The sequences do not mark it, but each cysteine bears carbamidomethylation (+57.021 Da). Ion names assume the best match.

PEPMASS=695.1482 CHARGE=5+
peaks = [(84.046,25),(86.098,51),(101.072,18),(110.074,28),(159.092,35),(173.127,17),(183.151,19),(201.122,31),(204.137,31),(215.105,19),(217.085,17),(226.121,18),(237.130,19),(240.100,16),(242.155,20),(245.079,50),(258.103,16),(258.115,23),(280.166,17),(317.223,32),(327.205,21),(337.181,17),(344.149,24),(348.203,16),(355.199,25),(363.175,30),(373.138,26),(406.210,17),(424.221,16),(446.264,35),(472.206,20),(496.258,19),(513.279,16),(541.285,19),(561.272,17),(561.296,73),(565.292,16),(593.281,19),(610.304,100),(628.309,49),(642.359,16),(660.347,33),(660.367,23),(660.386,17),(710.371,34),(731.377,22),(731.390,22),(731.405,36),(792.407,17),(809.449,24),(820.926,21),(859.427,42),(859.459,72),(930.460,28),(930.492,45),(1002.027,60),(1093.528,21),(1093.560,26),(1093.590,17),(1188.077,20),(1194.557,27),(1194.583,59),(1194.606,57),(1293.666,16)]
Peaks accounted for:
84.046	imm. E-H2O
86.098	imm. L/I
101.072	imm. Q
110.074	imm. H
159.092	imm. W
204.137	y2
215.105	VD internal
217.085	DE-CO internal
226.121	QP internal
245.079	DE internal
317.223	y3
344.149	EVD internal
348.203	HPL internal
355.199	SGPL internal
373.138	DEQ internal
446.264	y4
472.206	QEVD internal
541.285	b5
561.296	y5
610.304	b6-H2O
628.309	b6
642.359	y6-H2O
660.347	y6
731.390	y7
792.407	y22+++
820.926	y16++
859.459	y9
930.492	y10
1002.027	y19++
1093.560	y11
1188.077	y22++
1194.583	b11-H2O
1194.606	y12
1293.666	y13
Best match: WSGPLSLQEVDEQPQHPLHVTYAGAAVDELGK
ID confidence: 99%
Error: -1.7 ppm | Backbone bonds with an ion: 16 of 31 | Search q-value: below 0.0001 | Species: Homo sapiens

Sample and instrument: In terms of species, the sample is from Homo sapiens. The digest was prepared with trypsin. These spectra were measured on TripleTOF 5600.